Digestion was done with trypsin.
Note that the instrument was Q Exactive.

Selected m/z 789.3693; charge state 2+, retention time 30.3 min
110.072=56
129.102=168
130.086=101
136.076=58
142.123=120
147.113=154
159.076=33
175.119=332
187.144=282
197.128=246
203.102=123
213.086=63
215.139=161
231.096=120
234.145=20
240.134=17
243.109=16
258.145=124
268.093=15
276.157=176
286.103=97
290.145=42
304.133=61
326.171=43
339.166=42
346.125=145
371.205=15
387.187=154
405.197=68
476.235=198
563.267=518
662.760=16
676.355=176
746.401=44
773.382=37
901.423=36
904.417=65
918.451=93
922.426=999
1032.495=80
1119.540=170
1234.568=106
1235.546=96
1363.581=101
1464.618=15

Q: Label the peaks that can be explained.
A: y1-H2O+ (129.102), y1-NH3+ (130.086), y1+ (147.113), int SA (159.076), a2+ (187.144), b2-H2O+ (197.128), int TE-CO (203.102), int TE-H2O (213.086), b2+ (215.139), int TE (231.096), int NQ (243.109), y2-H2O+ (258.145), y2+ (276.157), b3-H2O+ (326.171), int TED (346.125), y3-H2O+ (387.187), y3+ (405.197), y4+ (476.235), y5+ (563.267), y6+ (676.355), y7-NH3+ (773.382), y8-NH3+ (901.423), y8+ (918.451), y9+ (1032.495), y10+ (1119.540), y11+ (1234.568), y12+ (1363.581), y13+ (1464.618)

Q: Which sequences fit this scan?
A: ITEDSNQNLSAEEK (0.99)

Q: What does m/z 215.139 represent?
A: m/z 215.139 is labelled b2+, which refers to the first 2 residues (IT), charge 1+.